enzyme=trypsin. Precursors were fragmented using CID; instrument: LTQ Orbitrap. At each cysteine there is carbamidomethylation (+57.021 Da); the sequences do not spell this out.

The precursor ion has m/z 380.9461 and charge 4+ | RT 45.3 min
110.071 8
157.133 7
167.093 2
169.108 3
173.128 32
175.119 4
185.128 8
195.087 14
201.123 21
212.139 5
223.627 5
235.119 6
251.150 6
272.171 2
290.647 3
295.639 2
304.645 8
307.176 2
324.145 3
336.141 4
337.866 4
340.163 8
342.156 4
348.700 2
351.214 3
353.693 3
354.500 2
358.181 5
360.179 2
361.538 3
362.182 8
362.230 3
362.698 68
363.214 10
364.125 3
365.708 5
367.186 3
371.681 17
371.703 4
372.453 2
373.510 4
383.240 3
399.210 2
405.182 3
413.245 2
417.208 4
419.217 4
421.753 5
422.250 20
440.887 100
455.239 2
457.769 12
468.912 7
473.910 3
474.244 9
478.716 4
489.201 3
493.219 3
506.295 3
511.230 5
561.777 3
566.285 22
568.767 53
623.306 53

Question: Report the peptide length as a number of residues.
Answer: It has 13 residues.

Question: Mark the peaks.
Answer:
imm H 110.071
a2+ 173.128
y1+ 175.119
b2+ 201.123
y3+ 399.210
y10+++ 417.208
y11+++ 440.887
y12+++ 473.910
y8-H2O++ 511.230
y9++ 568.767

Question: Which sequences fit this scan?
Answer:
1) TVALPDHQM[Oxidation]LSHR: 0.90

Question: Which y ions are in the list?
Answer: y1, y3, y9, y10, y11 and y12.

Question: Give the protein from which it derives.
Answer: Inositol-trisphosphate 3-kinase C (Itpkc, Q7TS72), residues 637 to 649.